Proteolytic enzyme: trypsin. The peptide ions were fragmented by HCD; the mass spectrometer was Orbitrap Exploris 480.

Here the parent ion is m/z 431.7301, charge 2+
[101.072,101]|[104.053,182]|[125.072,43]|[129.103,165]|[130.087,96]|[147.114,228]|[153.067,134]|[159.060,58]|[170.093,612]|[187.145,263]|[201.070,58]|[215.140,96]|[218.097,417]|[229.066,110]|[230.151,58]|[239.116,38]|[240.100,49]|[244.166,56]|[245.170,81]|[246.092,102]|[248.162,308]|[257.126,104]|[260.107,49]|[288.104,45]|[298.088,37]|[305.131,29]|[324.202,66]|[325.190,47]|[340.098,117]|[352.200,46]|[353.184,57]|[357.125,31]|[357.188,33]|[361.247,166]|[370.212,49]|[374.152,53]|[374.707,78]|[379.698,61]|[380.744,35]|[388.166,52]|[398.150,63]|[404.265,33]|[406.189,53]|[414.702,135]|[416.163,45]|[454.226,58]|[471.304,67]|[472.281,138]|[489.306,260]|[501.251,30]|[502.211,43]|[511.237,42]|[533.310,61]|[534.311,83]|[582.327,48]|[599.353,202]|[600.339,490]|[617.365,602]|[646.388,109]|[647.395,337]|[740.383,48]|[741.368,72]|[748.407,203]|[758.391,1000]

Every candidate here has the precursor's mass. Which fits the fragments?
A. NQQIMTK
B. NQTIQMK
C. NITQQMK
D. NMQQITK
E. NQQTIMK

NMQQITK, choice D. Counting the matched b and y ions gives 4 for A, 3 for B, 3 for C, 10 for D and 3 for E.

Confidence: 0.99
Peak assignments: y1 (147.114) | y2 (248.162) | y3 (361.247) | y4 (489.306) | y5 (617.365) | y6 (748.407) | y6(2+) (374.707) | b2 (246.092) | b3 (374.152) | b4 (502.211) | y1-H2O (129.103) | y1-NH3 (130.087) | y2-H2O (230.151) | y4-NH3 (472.281) | y5-H2O (599.353) | y5-NH3 (600.339) | b2-NH3 (229.066) | b3-NH3 (357.125) | a2 (218.097) | int(IT-CO) (187.145) | int(IT) (215.140) | int(QQ) (257.126) | int(MQ) (260.107) | int(QQI) (370.212) | int(MQQ) (388.166) | int(MQQI) (501.251) | imm Q (101.072) | imm M (104.053)